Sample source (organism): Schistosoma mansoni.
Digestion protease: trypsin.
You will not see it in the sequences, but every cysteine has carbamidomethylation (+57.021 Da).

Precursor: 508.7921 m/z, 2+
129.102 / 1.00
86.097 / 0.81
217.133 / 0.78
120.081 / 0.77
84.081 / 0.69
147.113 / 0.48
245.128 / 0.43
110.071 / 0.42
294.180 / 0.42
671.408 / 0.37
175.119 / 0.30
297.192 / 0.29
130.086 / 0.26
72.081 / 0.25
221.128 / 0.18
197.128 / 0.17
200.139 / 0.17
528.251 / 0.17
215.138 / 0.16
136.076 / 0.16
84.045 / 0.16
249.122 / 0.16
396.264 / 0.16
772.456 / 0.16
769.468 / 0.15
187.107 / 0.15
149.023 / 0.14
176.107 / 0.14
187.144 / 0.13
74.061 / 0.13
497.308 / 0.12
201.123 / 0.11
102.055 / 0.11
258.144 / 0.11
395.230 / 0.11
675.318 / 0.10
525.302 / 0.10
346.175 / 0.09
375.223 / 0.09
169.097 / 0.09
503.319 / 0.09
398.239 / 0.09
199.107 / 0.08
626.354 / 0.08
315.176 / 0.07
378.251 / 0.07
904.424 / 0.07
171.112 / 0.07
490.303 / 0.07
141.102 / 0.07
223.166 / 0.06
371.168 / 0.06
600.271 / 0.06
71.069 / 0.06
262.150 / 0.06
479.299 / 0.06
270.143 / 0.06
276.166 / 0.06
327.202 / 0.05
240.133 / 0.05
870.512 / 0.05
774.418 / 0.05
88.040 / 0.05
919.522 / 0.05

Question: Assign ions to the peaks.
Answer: 147.113 y1, 375.223 y3, 503.319 y4, 671.408 y6, 772.456 y7, 919.522 y8, 245.128 b2, 346.175 b3, 129.102 y1-H2O, 130.086 y1-NH3, 258.144 y2-H2O, 327.202 y6-H2O^2, 217.133 a2, 270.143 internal TPA, 297.192 internal PAK, 398.239 internal TPAK, 525.302 internal PAKVE, 72.081 imm. V, 74.061 imm. T, 84.045 imm. E-H2O, 84.081 imm. K-NH3, 102.055 imm. E, 120.081 imm. F

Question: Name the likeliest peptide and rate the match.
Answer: PFTPAKVEK (prob. 0.99)